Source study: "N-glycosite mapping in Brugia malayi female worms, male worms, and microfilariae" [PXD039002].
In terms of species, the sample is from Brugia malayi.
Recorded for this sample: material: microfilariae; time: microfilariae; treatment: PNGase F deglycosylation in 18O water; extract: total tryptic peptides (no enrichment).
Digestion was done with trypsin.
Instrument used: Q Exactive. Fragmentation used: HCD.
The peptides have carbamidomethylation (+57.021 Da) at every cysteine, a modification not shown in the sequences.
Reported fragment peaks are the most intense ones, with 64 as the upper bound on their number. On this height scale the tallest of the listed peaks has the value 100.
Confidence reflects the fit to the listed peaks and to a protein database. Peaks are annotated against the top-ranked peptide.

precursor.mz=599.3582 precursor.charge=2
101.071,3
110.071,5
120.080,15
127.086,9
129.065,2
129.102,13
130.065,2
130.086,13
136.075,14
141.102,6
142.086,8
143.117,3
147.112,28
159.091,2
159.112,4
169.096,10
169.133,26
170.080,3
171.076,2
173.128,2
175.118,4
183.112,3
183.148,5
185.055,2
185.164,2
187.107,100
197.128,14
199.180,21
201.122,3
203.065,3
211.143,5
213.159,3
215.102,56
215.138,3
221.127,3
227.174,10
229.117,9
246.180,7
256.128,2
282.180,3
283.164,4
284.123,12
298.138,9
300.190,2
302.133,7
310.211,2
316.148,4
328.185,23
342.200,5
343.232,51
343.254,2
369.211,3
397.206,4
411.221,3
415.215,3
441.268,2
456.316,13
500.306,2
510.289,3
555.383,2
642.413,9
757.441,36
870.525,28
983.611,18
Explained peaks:
mz,ion
147.112,y1 +K
246.180,y2 +V
343.232,y3 +P
456.316,y4 +L
555.383,y5 +V
642.413,y6 +S
757.441,y7 +D
870.525,y8 +L
983.611,y9 +L
215.102,b2 +DV
328.185,b3 +L
441.268,b4 +L
129.102,y1-H2O
130.086,y1-NH3
187.107,a2
300.190,a3
169.133,int(PV-CO)
183.148,int(LP-CO)
185.055,int(DS-H2O)
185.164,int(VL-CO)
197.128,int(PV)
199.180,int(LL-CO)
201.122,int(LD-CO)
203.065,int(DS)
211.143,int(LP)
213.159,int(VL)
227.174,int(LL)
229.117,int(LD)
284.123,int(DSV-H2O)
298.138,int(LDS-H2O)
302.133,int(DSV)
310.211,int(VLP)
316.148,int(LDS)
342.200,int(LLD)
415.215,int(LDSV)
Rank 1: DVLLDSVLPVK - 99%
Molecular formula: C55H96N12O17 | Theoretical neutral mass: 1196.7016 Da | Bond coverage: 9 of 10 | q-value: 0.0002 | Residues the ladder does not order: D1-V2